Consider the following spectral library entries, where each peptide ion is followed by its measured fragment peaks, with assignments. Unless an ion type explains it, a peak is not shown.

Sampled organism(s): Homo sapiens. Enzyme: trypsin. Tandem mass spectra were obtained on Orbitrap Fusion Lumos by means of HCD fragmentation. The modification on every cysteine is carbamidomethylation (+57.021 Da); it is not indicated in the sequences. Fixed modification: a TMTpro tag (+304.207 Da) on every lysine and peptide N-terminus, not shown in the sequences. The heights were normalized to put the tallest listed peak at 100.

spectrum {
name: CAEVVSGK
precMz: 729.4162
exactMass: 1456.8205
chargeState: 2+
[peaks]
1. 305.214:32 [whole tag]
2. 437.250:12 [a1]
3. 451.319:31 [y1]
4. 465.244:46 [b1]
5. 508.341:38 [y2]
6. 536.281:20 [b2]
7. 595.372:85 [y3]
8. 637.328:16 [a3]
9. 665.324:82 [b3]
10. 694.441:64 [y4]
11. 720.413:10 [precursor-H2O 2+]
12. 736.397:14 [a4]
13. 764.392:100 [b4]
14. 793.508:34 [y5]
15. 835.465:6 [a5]
16. 863.459:92 [b5]
17. 922.551:18 [y6]
18. 950.492:29 [b6]
19. 989.501:5 [b7-H2O]
20. 993.587:32 [y7]
21. 1007.514:11 [b7]
}
Est. probability: 99%

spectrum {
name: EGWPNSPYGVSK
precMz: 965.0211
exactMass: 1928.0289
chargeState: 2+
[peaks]
1. 212.102:4 [int PN]
2. 299.134:7 [int PNS]
3. 305.214:16 [whole tag]
4. 406.261:8 [a1]
5. 434.256:38 [b1]
6. 451.319:30 [y1]
7. 491.278:42 [b2]
8. 538.351:56 [y2]
9. 626.846:8 [y9 2+]
10. 637.420:11 [y3]
11. 649.362:78 [a3]
12. 677.357:99 [b3]
13. 694.441:31 [y4]
14. 857.504:8 [y5]
15. 860.456:3 [a5]
16. 888.452:24 [b5]
17. 936.546:4 [y6-H2O]
18. 947.491:10 [a6]
19. 954.556:70 [y6]
20. 956.015:10 [precursor-H2O 2+]
21. 956.508:14 [precursor-NH3 2+]
22. 957.473:6 [b6-H2O]
23. 975.483:31 [b6]
24. 1023.581:4 [y7-H2O]
25. 1041.588:31 [y7]
26. 1155.631:10 [y8]
27. 1207.606:4 [a8]
28. 1234.673:4 [y9-H2O]
29. 1235.598:7 [b8]
30. 1252.683:100 [y9]
31. 1292.617:10 [b9]
32. 1363.693:4 [a10]
33. 1391.688:13 [b10]
34. 1438.762:6 [y10]
35. 1478.729:6 [b11]
36. 1495.781:11 [y11]
}
Est. probability: 99%

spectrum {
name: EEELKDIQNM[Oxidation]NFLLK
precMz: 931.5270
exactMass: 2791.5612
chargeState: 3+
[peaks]
1. 305.214:23 [whole tag]
2. 434.257:21 [b1]
3. 451.320:100 [y1]
4. 563.299:15 [b2]
5. 564.403:75 [y2]
6. 619.367:17 [b5 2+]
7. 676.881:98 [b6 2+]
8. 677.487:48 [y3]
9. 692.341:20 [b3]
10. 733.423:33 [b7 2+]
11. 797.451:35 [b8 2+]
12. 805.425:19 [b4]
13. 824.555:27 [y4]
14. 854.473:37 [b9 2+]
15. 910.194:89 [precursor-CH4SO 3+]
16. 925.852:19 [precursor-NH3 3+]
17. 927.989:11 [b10 2+]
18. 938.598:22 [y5]
19. 985.011:20 [b11 2+]
20. 1021.634:16 [y6-CH4SO]
21. 1058.545:19 [b12 2+]
22. 1115.088:10 [b13 2+]
23. 1135.676:16 [y7-CH4SO]
24. 1171.632:7 [b14 2+]
25. 1199.673:8 [y7]
26. 1237.725:9 [b5]
27. 1263.736:10 [y8-CH4SO]
28. 1310.715:9 [y8-NH3]
29. 1352.752:28 [b6]
30. 1376.818:10 [y9-CH4SO]
31. 1440.816:6 [y9]
32. 1465.835:8 [b7]
33. 1593.891:7 [b8]
}
Est. probability: 99%